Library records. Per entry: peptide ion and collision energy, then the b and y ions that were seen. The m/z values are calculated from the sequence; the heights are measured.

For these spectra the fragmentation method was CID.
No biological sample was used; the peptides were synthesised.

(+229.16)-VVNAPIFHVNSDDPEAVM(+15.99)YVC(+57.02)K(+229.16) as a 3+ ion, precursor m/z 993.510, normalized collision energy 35
329.239 : 20 (b1),
376.276 : 100 (y1),
428.307 : 20 (b2),
536.306 : 120 (y2),
542.350 : 40 (b3),
554.329 : 170 (b8^2),
603.863 : 100 (b9^2),
613.387 : 70 (b4),
635.375 : 70 (y3),
660.885 : 80 (b10^2),
671.341 : 110 (y9^2),
704.401 : 60 (b11^2),
710.440 : 20 (b5),
728.854 : 30 (y10^2),
761.914 : 250 (b12^2),
786.368 : 20 (y11^2),
798.438 : 130 (y4),
819.428 : 999 (b13^2),
823.524 : 160 (b6),
867.954 : 30 (b14^2),
886.905 : 100 (y13^2),
932.476 : 150 (b15^2),
936.439 : 40 (y14^2),
945.474 : 160 (y5),
967.994 : 200 (b16^2),
970.592 : 230 (b7),
1004.969 : 10 (y15^2),
1017.528 : 90 (b17^2),
1044.542 : 80 (y6),
1078.503 : 30 (y16^2),
1091.046 : 110 (b18^2),
1107.651 : 70 (b8),
1115.579 : 90 (y7),
1172.578 : 100 (b19^2),
1183.572 : 30 (y18^2),
1206.720 : 20 (b9),
1222.112 : 50 (b20^2),
1244.622 : 30 (y8),
1302.127 : 30 (b21^2),
1320.763 : 20 (b10),
1325.646 : 40 (y21^2),
1341.674 : 460 (y9),
1456.701 : 90 (y10),
1522.822 : 20 (b12),
1571.728 : 30 (y11),
1637.849 : 100 (b13),
1658.760 : 30 (y12),
1772.803 : 50 (y13),
1871.872 : 10 (y14)

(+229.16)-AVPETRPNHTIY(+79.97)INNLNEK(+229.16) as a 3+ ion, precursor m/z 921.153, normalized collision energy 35
301.207 : 50 (b1),
376.276 : 50 (y1),
400.276 : 110 (b2),
442.264 : 50 (b6^2),
505.318 : 20 (y2),
547.811 : 50 (b8^2),
616.341 : 50 (b9^2),
619.361 : 40 (y3),
626.371 : 140 (b4),
658.826 : 10 (y8^2),
666.865 : 20 (b10^2),
715.368 : 20 (y9^2),
723.407 : 50 (b11^2),
732.445 : 30 (y4),
834.421 : 20 (y11^2),
844.922 : 40 (b12^2),
846.488 : 50 (y5),
883.520 : 999 (b6),
891.443 : 40 (y12^2),
901.464 : 170 (b13^2),
958.485 : 20 (b14^2),
960.531 : 40 (y6),
1015.507 : 10 (b15^2),
1068.544 : 110 (y15^2),
1073.615 : 30 (y7),
1133.065 : 90 (y16^2),
1181.591 : 100 (y17^2),
1193.591 : 40 (b18^2),
1231.674 : 30 (b9),
1316.645 : 20 (y8),
1429.729 : 20 (y9),
1667.836 : 10 (y11)

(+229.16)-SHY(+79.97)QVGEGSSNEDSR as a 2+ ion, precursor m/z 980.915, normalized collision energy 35
317.202 : 30 (b1),
377.178 : 90 (y3),
426.178 : 10 (y8^2),
454.261 : 80 (b2),
506.221 : 30 (y4),
519.210 : 10 (y10^2),
555.745 : 10 (b7^2),
568.744 : 10 (y11^2),
584.255 : 20 (b8^2),
620.263 : 40 (y5),
627.771 : 20 (b9^2),
671.287 : 10 (b10^2),
697.291 : 100 (b3),
707.295 : 130 (y6),
728.309 : 60 (b11^2),
792.830 : 40 (b12^2),
794.328 : 90 (y7),
822.818 : 50 (y14^2),
825.349 : 290 (b4),
850.344 : 50 (b13^2),
851.349 : 789 (y8),
893.860 : 150 (b14^2),
924.418 : 999 (b5),
1037.413 : 460 (y10),
1110.482 : 340 (b7),
1136.481 : 130 (y11),
1167.503 : 50 (b8),
1254.535 : 50 (b9),
1264.540 : 80 (y12),
1455.610 : 20 (b11),
1507.570 : 40 (y13),
1584.653 : 130 (b12),
1644.629 : 100 (y14),
1699.680 : 420 (b13),
1786.712 : 10 (b14)

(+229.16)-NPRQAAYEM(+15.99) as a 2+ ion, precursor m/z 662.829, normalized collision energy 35
295.096 : 30 (y2),
344.213 : 100 (b1),
363.216 : 30 (b4^2),
398.735 : 20 (b5^2),
434.254 : 40 (b6^2),
441.266 : 60 (b2),
442.700 : 40 (y7^2),
458.159 : 20 (y3),
491.227 : 20 (y8^2),
515.785 : 80 (b7^2),
529.196 : 20 (y4),
580.307 : 999 (b8^2),
597.367 : 80 (b3),
728.292 : 10 (y6),
796.463 : 10 (b5),
867.500 : 30 (b6),
884.393 : 80 (y7),
981.446 : 80 (y8),
1030.563 : 50 (b7),
1159.606 : 50 (b8)

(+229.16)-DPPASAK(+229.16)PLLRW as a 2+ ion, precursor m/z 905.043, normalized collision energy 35
345.197 : 50 (b1),
684.419 : 60 (y5),
724.948 : 10 (b10^2),
732.948 : 999 (y11^2),
802.998 : 30 (b11^2),
1464.889 : 120 (y11)

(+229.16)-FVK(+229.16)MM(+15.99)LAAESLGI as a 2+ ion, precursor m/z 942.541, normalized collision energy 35
377.239 : 60 (b1),
476.307 : 30 (b2),
589.319 : 10 (y6),
612.866 : 150 (b6^2),
648.385 : 280 (b7^2),
660.356 : 30 (y7),
683.903 : 210 (b8^2),
748.424 : 829 (b9^2),
754.425 : 100 (y12^2),
773.440 : 30 (y8),
791.940 : 999 (b10^2),
833.565 : 80 (b3),
848.483 : 230 (b11^2),
876.993 : 779 (b12^2),
920.476 : 50 (y9),
1111.641 : 30 (b5),
1224.725 : 60 (b6),
1295.762 : 80 (b7),
1366.799 : 40 (b8),
1408.774 : 20 (y11),
1495.842 : 40 (b9),
1507.843 : 10 (y12)

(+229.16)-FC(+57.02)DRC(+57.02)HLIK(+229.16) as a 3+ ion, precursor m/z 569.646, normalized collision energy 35
301.726 : 30 (y3^2),
370.255 : 70 (y4^2),
376.276 : 340 (y1),
377.239 : 100 (b1),
404.702 : 170 (b4^2),
450.270 : 80 (y5^2),
484.718 : 140 (b5^2),
489.360 : 430 (y2),
528.321 : 999 (y6^2),
537.269 : 490 (b2),
553.247 : 270 (b6^2),
585.834 : 40 (y7^2),
602.444 : 250 (y3),
609.789 : 280 (b7^2),
652.296 : 529 (b3),
666.331 : 300 (b8^2),
739.503 : 410 (y4),
808.397 : 40 (b4),
899.533 : 100 (y5)

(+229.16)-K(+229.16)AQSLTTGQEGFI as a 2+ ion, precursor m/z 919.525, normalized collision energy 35
465.234 : 36 (y4),
544.347 : 96 (b6^2),
587.428 : 108 (b1),
594.871 : 60 (b7^2),
623.382 : 84 (b8^2),
650.314 : 36 (y6),
658.465 : 72 (b2),
687.411 : 470 (b9^2),
751.362 : 120 (y7),
751.933 : 782 (b10^2),
780.443 : 975 (b11^2),
786.524 : 193 (b3),
852.410 : 120 (y8),
853.978 : 999 (b12^2),
873.556 : 120 (b4),
986.640 : 156 (b5),
1087.688 : 193 (b6),
1180.584 : 24 (y11),
1188.735 : 96 (b7),
1245.757 : 48 (b8),
1251.622 : 24 (y12),
1373.815 : 36 (b9)

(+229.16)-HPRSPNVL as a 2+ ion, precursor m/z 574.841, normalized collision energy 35
231.170 : 30 (y2),
345.213 : 30 (y3),
354.211 : 50 (b4^2),
367.229 : 410 (b1),
402.738 : 10 (b5^2),
442.266 : 80 (y4),
459.759 : 300 (b6^2),
464.282 : 20 (b2),
509.293 : 360 (b7^2),
529.298 : 50 (y5),
620.383 : 50 (b3),
685.399 : 10 (y6),
707.415 : 40 (b4),
782.452 : 999 (y7),
918.511 : 50 (b6)

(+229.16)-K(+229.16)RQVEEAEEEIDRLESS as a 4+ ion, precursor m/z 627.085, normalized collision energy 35
193.082 : 20 (y2),
248.515 : 10 (b2^3),
367.238 : 10 (b5^3),
410.214 : 40 (y7^2),
433.931 : 30 (b7^3),
476.945 : 140 (b8^3),
519.959 : 220 (b9^3),
550.353 : 10 (b5^2),
562.974 : 480 (b10^3),
587.428 : 20 (b1),
591.310 : 70 (y5),
600.668 : 430 (b11^3),
614.874 : 30 (b6^2),
639.296 : 50 (y11^2),
650.393 : 50 (b7^2),
691.044 : 120 (b13^3),
706.337 : 140 (y6),
714.914 : 90 (b8^2),
728.739 : 250 (b14^3),
743.529 : 10 (b2),
768.339 : 10 (y13^2),
771.753 : 999 (b15^3),
779.435 : 130 (b9^2),
800.764 : 509 (b16^3),
817.873 : 20 (y14^2),
819.421 : 100 (y7),
843.957 : 290 (b10^2),
948.463 : 40 (y8),
958.012 : 10 (b12^2),
1077.506 : 10 (y9)

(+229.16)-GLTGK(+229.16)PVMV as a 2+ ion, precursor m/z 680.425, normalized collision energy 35
249.127 : 20 (y2),
287.192 : 80 (b1),
400.276 : 120 (b2),
401.757 : 20 (y5^2),
445.248 : 40 (y4),
458.305 : 599 (b5^2),
501.323 : 100 (b3),
506.831 : 70 (b6^2),
556.366 : 999 (b7^2),
558.345 : 50 (b4),
621.886 : 989 (b8^2),
802.506 : 30 (y5),
859.527 : 130 (y6),
915.603 : 160 (b5),
960.575 : 180 (y7),
1073.659 : 40 (y8)

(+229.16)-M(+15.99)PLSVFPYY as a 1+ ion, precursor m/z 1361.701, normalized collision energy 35
442.197 : 21 (y3),
587.342 : 72 (b3),
589.266 : 31 (y4),
674.374 : 124 (b4),
773.443 : 433 (b5),
920.511 : 999 (b6),
985.503 : 299 (y8),
1017.564 : 31 (b7),
1180.627 : 278 (b8)

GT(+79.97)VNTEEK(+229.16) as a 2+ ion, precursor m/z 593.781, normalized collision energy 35
239.043 : 20 (b2),
338.111 : 20 (b3),
368.208 : 20 (y4^2),
376.276 : 879 (y1),
425.229 : 70 (y5^2),
452.154 : 70 (b4),
474.764 : 240 (y6^2),
505.318 : 999 (y2),
553.202 : 170 (b5),
565.271 : 130 (y7^2),
634.361 : 450 (y3),
682.244 : 80 (b6),
735.409 : 280 (y4),
811.287 : 120 (b7),
849.452 : 460 (y5),
948.520 : 50 (y6)

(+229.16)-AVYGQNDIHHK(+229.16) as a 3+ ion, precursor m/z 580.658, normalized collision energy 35
257.171 : 50 (y2^2),
301.207 : 40 (b1),
325.700 : 110 (y3^2),
376.276 : 230 (y1),
382.242 : 90 (y4^2),
400.276 : 60 (b2),
439.756 : 30 (y5^2),
513.335 : 260 (y2),
560.807 : 370 (y7^2),
563.339 : 999 (b3),
589.317 : 20 (y8^2),
614.320 : 90 (b9^2),
620.361 : 10 (b4),
650.394 : 70 (y3),
670.849 : 50 (y9^2),
682.849 : 70 (b10^2),
748.419 : 60 (b5),
763.478 : 20 (y4),
862.462 : 20 (b6),
977.489 : 120 (b7),
1090.573 : 60 (b8)